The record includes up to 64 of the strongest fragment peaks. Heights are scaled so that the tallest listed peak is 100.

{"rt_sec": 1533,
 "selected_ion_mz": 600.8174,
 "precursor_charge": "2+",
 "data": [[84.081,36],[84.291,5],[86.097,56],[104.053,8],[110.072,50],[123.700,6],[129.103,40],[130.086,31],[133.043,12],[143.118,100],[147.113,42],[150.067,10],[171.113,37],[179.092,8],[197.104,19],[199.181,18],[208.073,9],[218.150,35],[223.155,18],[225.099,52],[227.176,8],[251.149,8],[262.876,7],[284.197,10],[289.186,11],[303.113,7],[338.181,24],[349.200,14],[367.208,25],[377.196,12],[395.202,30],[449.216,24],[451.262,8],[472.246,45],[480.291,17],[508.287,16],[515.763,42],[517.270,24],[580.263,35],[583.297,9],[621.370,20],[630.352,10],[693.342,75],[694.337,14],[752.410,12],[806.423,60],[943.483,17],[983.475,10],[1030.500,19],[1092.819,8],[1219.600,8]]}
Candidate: GISHILMC[Carbamidomethyl]AAK - 0.99
Formula: C51H89N15O14S2
Monoisotopic mass: 1199.6155 Da
Explained intensity: 87%
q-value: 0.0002
Protein: Electron transfer flavoprotein small subunit (etfB, B0MCQ5)
Residues: 96-106
Taxon: Anaerostipes caccae
Measured neutral mass: 1199.620 Da
Peak identities: {"immonium K-NH3": 84.08, "immonium L/I": 86.10, "immonium M": 104.05, "immonium H": 110.07, "y1-H2O": 129.10, "y1-NH3": 130.09, "immonium C(cam)": 133.04, "a2": 143.12, "y1": 147.11, "b2": 171.11, "internal SH-CO": 197.10, "internal IL-CO": 199.18, "y2": 218.15, "internal HI-CO": 223.16, "internal SH": 225.10, "internal IL": 227.18, "internal HI": 251.15, "y3": 289.19, "internal C[Carbamidomethyl]AA": 303.11, "internal ISH": 338.18, "a4": 367.21, "b4-H2O": 377.20, "b4": 395.20, "y4": 449.22, "internal ISHI": 451.26, "y8++": 472.25, "a5": 480.29, "b5": 508.29, "y9++": 515.76, "y5": 580.26, "b6": 621.37, "y6": 693.34, "b7": 752.41, "y7": 806.42, "y8": 943.48, "b9": 983.48}

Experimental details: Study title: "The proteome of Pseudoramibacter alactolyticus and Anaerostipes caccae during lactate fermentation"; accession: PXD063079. Species listed for the study: Anaerostipes caccae and Pseudoramibacter alactolyticus. Sample details: material: cells; time: mid-exponential phase. Peptides were produced with trypsin as the protease. Acquisition details: instrument Q Exactive, fragmentation HCD.